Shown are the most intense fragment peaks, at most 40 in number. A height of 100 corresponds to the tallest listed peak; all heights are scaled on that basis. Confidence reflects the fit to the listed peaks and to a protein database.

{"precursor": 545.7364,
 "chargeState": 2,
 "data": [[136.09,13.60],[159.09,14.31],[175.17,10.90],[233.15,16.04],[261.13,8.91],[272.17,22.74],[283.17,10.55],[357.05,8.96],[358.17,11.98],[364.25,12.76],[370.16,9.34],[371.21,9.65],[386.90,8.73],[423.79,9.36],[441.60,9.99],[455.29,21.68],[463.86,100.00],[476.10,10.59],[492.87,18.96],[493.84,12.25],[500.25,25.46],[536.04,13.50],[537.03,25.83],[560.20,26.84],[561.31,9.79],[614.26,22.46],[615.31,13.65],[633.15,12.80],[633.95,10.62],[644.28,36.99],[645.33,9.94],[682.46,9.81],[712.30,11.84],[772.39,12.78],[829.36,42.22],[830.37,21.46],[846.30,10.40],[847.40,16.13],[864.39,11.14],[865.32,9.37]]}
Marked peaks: {"y3 +C[Carbamidomethyl]GK": 364.25, "y5 +PV": 560.20, "y8 +SGC[Carbamidomethyl]": 864.39, "b4": 371.21, "y8-NH3": 847.40, "precursor-H2O++": 537.03, "y5 13C": 561.31}
Peptide call: EPSGC[Carbamidomethyl]PVC[Carbamidomethyl]GK
Certainty: 90%
Other possibilities: none
Modifications: carbamidomethylation on C5 and carbamidomethylation on C8
Theoretical neutral mass: 1089.4583 Da
Intensity explained: 16%
Cleavages seen: 4 of 9
Protein: PR domain zinc finger protein 15 (PRDM15, P57071)
Location: 534-543
Protein's organism: Homo sapiens
Precursor neutral mass: 1089.458 Da
Residues the ladder does not order: E1-P2, S3-G4, P6-V7, C8-K10

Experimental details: The sample under study is from Homo sapiens. Sample details: treatment: Myc-Trap pull-down (bait ONECUT2-myc); extract: Myc-Trap immunoprecipitate, in-gel tryptic digest. Proteins were subjected to digestion with trypsin. The mass spectrometer used for acquisition was Orbitrap Fusion Lumos. The fragment scans are low resolution (about ±0.5 m/z).